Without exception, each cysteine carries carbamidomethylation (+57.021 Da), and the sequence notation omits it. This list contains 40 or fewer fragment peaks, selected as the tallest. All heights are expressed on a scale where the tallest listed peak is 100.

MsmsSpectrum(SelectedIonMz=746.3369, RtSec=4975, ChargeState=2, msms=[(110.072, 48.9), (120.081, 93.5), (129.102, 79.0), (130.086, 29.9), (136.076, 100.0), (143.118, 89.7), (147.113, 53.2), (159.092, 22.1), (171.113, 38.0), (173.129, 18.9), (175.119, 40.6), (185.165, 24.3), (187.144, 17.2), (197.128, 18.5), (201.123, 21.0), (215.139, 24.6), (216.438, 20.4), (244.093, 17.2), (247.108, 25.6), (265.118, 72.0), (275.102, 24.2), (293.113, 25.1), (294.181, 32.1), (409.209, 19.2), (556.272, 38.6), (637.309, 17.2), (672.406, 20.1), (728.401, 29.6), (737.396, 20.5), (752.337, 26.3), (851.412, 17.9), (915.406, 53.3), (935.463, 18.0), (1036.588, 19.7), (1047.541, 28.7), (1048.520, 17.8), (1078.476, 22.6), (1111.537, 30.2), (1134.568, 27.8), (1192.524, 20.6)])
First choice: GIENYYDDLDFK 99%
Mass error: +1.8 ppm
Matched intensity: 48%
Backbone bonds with an ion: 7 of 11
From protein: Tetraspanin-15 (Tspan15, F7BWT7)
Position in protein: 131-142
Stretches of unproven order: G1-I2, Y6-L9
Labelled peaks: y1 at 147.113, y2 at 294.181, y3 at 409.209, y7 at 915.406, y8 at 1078.476, y9 at 1192.524, b2 at 171.113, y1-H2O at 129.102, y1-NH3 at 130.086, a2 at 143.118, internal EN at 244.093, imm F at 120.081, imm Y at 136.076

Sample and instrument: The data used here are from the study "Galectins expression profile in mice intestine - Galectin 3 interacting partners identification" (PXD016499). The sample derives from Mus musculus. Recorded for this sample: strain: C57BL/6; material: jejunum enterocytes. Proteolysis was carried out with trypsin. The technique used to fragment the peptides was HCD.